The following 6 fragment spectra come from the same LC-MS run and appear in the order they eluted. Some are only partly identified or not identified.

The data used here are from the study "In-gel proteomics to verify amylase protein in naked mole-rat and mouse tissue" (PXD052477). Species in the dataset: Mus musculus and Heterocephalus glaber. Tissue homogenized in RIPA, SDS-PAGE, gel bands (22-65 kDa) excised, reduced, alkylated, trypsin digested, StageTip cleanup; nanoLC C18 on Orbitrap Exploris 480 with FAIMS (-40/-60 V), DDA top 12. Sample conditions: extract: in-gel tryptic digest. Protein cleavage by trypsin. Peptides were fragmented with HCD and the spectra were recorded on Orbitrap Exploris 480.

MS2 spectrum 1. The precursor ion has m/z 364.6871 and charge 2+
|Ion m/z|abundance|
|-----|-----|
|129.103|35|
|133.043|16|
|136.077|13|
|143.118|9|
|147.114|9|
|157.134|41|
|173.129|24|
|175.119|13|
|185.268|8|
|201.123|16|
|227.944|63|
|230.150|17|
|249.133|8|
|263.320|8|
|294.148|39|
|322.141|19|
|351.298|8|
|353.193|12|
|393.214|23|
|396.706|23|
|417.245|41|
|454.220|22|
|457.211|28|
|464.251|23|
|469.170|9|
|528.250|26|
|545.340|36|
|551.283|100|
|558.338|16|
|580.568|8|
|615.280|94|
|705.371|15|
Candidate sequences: unidentified

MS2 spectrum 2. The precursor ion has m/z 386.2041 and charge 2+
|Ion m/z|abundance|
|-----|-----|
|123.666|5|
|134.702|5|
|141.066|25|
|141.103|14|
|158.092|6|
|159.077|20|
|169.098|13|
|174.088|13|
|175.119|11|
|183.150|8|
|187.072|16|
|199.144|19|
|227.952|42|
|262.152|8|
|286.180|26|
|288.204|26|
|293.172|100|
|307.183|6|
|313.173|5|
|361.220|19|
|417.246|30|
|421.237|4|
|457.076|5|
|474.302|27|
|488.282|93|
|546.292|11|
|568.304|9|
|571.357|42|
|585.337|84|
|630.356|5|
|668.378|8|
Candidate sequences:
  ADPAELR - 85%
Fragment ions: 141.10 int. PA-CO, 158.09 y1-NH3, 159.08 a2, 169.10 int. PA, 175.12 y1, 187.07 b2, 288.20 y2, 293.17 y5++, 417.25 y3, 488.28 y4, 568.30 y5-NH3, 585.34 y5

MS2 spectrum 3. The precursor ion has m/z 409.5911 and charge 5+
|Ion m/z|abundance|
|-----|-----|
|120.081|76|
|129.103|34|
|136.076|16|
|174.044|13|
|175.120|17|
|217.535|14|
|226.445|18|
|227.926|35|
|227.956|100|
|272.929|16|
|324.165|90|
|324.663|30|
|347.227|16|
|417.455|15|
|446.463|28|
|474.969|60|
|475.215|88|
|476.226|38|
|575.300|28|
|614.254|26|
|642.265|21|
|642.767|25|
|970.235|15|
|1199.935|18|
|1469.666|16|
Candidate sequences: unassigned

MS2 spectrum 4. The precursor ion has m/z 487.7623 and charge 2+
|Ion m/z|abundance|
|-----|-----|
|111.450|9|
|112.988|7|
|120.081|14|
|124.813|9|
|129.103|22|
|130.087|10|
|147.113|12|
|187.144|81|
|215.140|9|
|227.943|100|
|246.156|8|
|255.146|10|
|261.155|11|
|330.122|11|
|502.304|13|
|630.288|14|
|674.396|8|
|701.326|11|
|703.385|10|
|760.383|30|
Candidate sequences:
  TIEELQNK - 80%
Fragment ions: 129.10 y1-H2O, 130.09 y1-NH3, 147.11 y1, 187.14 a2, 215.14 b2, 261.16 y2, 502.30 y4, 760.38 y6

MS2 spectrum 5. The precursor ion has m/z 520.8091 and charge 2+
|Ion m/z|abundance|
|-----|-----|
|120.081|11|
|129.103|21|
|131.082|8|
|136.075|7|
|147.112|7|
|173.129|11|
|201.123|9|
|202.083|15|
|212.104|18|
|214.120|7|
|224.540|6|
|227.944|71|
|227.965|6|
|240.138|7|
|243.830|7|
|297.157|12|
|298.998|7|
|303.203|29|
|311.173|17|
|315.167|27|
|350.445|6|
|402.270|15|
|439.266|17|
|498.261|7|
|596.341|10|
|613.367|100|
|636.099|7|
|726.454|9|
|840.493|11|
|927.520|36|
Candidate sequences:
  LNSLLQPQK - 55%
  LSNLLQPQK - 20%
Two adjacent residues could be the other way round.
Fragment ions (best match): 129.10 y1-H2O, 147.11 y1, 297.16 b3-H2O, 315.17 b3, 596.34 y5-NH3, 613.37 y5, 726.45 y6, 927.52 y8

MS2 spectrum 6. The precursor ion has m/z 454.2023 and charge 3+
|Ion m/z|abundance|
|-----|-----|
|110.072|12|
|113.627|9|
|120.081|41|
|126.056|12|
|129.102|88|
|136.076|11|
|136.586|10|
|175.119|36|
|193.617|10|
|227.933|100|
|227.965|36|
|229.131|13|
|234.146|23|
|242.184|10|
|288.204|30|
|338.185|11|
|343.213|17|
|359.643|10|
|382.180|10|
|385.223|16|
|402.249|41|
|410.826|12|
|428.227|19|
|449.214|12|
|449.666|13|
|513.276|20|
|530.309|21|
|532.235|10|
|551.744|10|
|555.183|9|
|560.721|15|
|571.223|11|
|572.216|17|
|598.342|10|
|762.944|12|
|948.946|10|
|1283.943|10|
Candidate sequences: unassigned